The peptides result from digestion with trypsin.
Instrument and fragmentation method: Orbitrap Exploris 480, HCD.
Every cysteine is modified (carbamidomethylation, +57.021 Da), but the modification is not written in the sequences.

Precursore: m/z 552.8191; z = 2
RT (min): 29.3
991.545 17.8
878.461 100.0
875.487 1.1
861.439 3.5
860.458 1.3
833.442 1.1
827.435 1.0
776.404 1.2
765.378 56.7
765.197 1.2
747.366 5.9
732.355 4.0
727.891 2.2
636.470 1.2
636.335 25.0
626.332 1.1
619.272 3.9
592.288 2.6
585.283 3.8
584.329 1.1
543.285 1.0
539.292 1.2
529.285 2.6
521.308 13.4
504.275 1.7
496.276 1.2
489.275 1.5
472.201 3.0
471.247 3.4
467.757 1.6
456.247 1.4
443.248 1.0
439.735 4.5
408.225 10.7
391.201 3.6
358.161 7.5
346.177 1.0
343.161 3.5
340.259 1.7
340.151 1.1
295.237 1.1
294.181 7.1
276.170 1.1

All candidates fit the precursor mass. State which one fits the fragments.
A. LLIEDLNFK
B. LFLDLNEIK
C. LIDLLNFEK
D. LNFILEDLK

Chosen: A (LLIEDLNFK).

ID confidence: 99%
Matched peaks: 276.170 is y2-18, 294.181 is y2, 340.151 is int. IED-18, 340.259 is b3, 343.161 is int. DLN, 358.161 is int. IED, 391.201 is y3-17, 408.225 is y3, 439.735 is y7(2+), 471.247 is int. LIED, 472.201 is int. EDLN, 496.276 is y8(2+), 521.308 is y4, 584.329 is b5, 636.335 is y5, 747.366 is y6-18, 765.378 is y6, 860.458 is y7-18, 861.439 is y7-17, 878.461 is y7, 991.545 is y8